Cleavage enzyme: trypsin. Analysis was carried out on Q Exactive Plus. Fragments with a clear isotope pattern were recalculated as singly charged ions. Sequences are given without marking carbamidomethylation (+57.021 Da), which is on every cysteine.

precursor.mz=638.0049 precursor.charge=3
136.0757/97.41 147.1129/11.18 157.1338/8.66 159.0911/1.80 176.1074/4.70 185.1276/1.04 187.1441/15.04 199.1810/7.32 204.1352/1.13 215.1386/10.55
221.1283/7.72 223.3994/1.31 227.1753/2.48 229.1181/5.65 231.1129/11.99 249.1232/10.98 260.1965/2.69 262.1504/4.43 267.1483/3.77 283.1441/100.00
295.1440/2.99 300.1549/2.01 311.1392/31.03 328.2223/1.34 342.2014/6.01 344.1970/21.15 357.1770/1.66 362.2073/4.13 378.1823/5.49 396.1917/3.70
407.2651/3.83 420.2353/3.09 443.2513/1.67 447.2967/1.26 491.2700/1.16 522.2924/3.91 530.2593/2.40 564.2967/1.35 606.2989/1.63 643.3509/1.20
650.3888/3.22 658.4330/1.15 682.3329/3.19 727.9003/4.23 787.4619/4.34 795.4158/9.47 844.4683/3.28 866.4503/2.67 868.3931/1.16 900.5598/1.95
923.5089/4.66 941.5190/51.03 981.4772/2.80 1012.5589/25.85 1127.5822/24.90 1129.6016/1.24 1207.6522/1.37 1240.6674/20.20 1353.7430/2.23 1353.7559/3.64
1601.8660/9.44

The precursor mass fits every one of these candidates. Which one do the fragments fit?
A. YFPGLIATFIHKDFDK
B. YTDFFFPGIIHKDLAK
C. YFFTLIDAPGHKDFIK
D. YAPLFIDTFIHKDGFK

(C)

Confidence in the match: 99%
Peak labels: 136.0757 imm Y, 147.1129 y1, 187.1441 int. TL-CO, 199.1810 int. LI-CO, 204.1352 y3 2+, 215.1386 int. TL, 221.1283 int. FT-CO, 227.1753 int. LI, 229.1181 int. ID, 231.1129 int. FT-H2O, 249.1232 int. FT, 260.1965 y2, 267.1483 int. FF-CO, 283.1441 a2, 295.1440 int. FF, 300.1549 int. IDA, 311.1392 b2, 328.2223 int. TLI, 342.2014 int. LID, 344.1970 int. FTL-H2O, 362.2073 int. FTL, 378.1823 int. FFT-H2O, 396.1917 int. FFT, 407.2651 y3, 420.2353 int. PGHK, 443.2513 int. TLID, 522.2924 y4, 564.2967 y10 2+, 650.3888 y5, 682.3329 int. PGHKDF, 727.9003 y13 2+, 844.4683 y7, 866.4503 y15-NH3 2+, 923.5089 y8-H2O, 941.5190 y8, 1012.5589 y9, 1127.5822 y10, 1240.6674 y11, 1353.7559 y12, 1601.8660 y14